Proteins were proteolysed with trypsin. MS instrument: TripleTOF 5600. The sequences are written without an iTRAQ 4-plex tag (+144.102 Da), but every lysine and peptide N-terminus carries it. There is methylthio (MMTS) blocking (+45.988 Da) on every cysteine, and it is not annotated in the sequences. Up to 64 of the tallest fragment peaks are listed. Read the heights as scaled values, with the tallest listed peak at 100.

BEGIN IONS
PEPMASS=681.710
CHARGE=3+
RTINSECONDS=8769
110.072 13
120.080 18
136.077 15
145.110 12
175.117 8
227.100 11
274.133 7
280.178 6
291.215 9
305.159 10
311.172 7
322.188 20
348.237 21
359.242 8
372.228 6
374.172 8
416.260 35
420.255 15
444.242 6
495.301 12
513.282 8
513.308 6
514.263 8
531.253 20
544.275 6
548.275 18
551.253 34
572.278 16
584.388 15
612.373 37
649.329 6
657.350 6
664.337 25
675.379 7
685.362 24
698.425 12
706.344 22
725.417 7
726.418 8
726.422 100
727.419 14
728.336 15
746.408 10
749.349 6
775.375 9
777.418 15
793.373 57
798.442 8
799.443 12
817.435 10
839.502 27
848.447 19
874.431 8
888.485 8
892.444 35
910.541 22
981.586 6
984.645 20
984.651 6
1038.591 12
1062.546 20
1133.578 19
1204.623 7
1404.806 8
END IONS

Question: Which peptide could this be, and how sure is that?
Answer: ITGPVNLAAGLVSGTPEFR
ID confidence: 99%
Runners-up: -

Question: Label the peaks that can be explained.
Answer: 175.117 (y1); 322.188 (y2); 548.275 (y4); 649.329 (y5); 706.344 (y6); 793.373 (y7); 892.444 (y8); 1062.546 (y10); 1133.578 (y11); 1204.623 (y12); 359.242 (b2); 416.260 (b3); 513.308 (b4); 612.373 (b5); 726.422 (b6); 839.502 (b7); 910.541 (b8); 981.586 (b9); 1038.591 (b10); 305.159 (y2-NH3); 531.253 (y4-NH3); 775.375 (y7-H2O); 874.431 (y8-H2O); 495.301 (b4-H2O); 698.425 (a6); 227.100 (internal PE); 120.080 (imm F); 145.110 (tag ion); 727.419 (b6 iso1)

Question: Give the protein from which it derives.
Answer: CsoS2 (csoS2, Q9X5Z2), residues 642 to 660; the same sequence is also encoded elsewhere (other genes: 2).

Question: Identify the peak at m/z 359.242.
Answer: At m/z 359.242 the ion is b2, which denotes the first 2 residues (IT), charge 1+.